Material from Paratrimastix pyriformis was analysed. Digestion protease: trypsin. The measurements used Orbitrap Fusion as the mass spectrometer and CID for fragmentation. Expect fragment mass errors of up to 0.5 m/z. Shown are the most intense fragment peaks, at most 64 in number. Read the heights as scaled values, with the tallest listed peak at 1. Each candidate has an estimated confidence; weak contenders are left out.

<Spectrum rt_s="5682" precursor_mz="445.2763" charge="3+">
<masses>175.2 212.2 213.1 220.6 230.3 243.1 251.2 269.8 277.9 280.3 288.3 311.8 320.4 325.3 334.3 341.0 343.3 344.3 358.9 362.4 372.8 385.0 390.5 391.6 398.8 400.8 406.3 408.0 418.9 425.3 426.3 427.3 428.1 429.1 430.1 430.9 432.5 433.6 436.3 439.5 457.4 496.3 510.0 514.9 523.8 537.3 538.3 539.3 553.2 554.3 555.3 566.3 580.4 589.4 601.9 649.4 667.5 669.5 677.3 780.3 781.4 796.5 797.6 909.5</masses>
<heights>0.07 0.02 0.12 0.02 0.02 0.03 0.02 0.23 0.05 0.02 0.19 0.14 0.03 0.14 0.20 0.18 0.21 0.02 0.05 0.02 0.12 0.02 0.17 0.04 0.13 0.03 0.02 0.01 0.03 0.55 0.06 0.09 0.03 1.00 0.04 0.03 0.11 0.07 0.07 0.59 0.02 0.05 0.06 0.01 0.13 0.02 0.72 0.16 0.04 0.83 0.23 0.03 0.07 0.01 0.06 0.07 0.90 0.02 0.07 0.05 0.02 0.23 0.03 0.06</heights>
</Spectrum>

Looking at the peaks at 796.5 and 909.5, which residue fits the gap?
The match is leucine or isoleucine (L/I): gap 113.0, residue mass 113.1.

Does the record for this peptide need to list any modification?
Yes (a TMT 6/10/11-plex tag on the N-terminus).

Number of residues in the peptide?
Length: 9 residues.

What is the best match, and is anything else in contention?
{"[TMT6plex]-LPNIELHIR": 0.99}

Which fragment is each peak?
175.2 y1; 288.3 y2; 425.3 y3; 213.1 y3++; 538.3 y4; 269.8 y4++; 496.3 y8++; 343.3 b1; 554.3 b3; 796.5 b5; 398.8 b5++; 909.5 b6; 523.8 b7++; 580.4 b8++; 537.3 b3-NH3; 334.3 y5++ or b4++; 667.5 b4 or y5; 439.5 p-H2O+++; 426.3 y3 M+1; 539.3 y4 M+1; 555.3 b3 M+1; 797.6 b5 M+1

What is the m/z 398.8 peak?
The peak at m/z 398.8 is assigned to b5++, which represents the first 5 residues (LPNIE), charge 2+.